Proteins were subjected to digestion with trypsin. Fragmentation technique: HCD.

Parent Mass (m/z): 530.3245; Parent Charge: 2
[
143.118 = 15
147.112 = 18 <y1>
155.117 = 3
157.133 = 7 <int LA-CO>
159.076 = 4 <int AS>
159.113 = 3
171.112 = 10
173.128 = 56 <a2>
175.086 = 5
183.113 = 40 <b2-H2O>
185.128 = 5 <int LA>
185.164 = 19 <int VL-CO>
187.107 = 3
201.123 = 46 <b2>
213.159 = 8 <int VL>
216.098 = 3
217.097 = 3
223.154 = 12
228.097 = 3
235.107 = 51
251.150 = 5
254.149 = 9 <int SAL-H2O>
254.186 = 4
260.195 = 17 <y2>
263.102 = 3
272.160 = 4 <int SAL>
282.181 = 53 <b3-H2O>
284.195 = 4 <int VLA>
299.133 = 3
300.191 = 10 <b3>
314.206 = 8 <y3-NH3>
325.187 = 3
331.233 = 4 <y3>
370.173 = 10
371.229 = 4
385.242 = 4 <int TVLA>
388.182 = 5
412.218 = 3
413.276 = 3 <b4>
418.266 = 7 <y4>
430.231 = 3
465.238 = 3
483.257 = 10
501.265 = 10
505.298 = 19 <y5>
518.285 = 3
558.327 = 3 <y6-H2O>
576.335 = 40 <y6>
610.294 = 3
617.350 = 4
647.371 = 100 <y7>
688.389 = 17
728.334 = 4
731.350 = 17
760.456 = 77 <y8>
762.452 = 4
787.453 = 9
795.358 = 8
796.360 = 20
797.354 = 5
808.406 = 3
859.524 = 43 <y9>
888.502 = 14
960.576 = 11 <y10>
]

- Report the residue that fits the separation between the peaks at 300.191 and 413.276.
  Subtraction gives 113.085, which matches the residue mass of leucine or isoleucine (L/I) (113.084).

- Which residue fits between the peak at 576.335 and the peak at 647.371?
  Delta = 71.036; match: alanine (A) (residue mass 71.037).

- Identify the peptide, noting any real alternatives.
  1) VTVLAASSALK | 0.99